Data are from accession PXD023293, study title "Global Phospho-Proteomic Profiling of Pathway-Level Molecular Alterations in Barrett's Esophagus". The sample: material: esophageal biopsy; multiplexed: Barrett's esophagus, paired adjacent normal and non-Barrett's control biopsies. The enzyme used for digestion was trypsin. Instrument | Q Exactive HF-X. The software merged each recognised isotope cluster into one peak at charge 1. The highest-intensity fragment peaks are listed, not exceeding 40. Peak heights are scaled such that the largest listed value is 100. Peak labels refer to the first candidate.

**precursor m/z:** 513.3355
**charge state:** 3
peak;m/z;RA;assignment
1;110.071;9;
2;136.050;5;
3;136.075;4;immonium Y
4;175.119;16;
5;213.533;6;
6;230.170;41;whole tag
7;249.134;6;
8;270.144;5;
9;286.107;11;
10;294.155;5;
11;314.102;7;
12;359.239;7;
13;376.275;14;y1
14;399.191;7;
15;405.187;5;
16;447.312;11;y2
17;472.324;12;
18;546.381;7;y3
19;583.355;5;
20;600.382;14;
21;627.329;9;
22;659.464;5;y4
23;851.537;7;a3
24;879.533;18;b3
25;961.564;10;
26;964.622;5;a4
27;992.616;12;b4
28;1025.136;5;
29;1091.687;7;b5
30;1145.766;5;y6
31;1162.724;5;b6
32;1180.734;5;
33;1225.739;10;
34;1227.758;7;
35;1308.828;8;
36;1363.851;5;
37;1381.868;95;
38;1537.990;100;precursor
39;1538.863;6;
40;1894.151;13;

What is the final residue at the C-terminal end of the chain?
That is lysine (K).

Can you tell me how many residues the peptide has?
7 residues long.

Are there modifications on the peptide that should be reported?
Yes. Modification list: a TMT 6/10/11-plex tag on the N-terminus, a TMT 6/10/11-plex tag on K2 and a TMT 6/10/11-plex tag on K7.

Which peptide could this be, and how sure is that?
[TMT6plex]-YK[TMT6plex]ELVAK[TMT6plex]
Assignment confidence: 0.99

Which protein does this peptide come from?
Histamine N-methyltransferase (HNMT, P50135), residues 98 to 104.

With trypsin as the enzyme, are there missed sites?
1, on the C-terminal side of K2.

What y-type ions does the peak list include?
y1, y2, y3, y4 and y6.

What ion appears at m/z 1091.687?
Identity of m/z 1091.687: b5 - the first 5 residues (YKELV), charge 1+.